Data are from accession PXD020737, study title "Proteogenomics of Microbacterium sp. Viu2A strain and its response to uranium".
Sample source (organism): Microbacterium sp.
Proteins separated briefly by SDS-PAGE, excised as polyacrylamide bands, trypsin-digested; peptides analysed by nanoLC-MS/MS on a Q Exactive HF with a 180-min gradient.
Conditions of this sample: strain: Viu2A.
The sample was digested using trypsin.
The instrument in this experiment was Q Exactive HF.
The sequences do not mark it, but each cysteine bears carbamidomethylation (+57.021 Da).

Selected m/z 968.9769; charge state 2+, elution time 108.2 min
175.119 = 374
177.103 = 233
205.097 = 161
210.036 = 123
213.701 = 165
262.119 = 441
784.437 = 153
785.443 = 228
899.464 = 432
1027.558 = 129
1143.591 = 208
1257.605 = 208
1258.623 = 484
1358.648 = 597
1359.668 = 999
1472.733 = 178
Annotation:
  175.119 y1
  177.103 a2
  205.097 b2
  262.119 int FN
  784.437 y6
  899.464 y7
  1027.558 y8
  1257.605 y10
  1358.648 y11
Putative IDs: {"GFFNLTDDKDSYFVLR": "90%"}
PTMs: none
Chemical formula: C90H129N21O27
Theoretical neutral mass: 1935.9367 Da
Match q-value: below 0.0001
Observed mass: 1935.939 Da
Order not shown by the fragments: G1-F2, F3-L5, S11-L15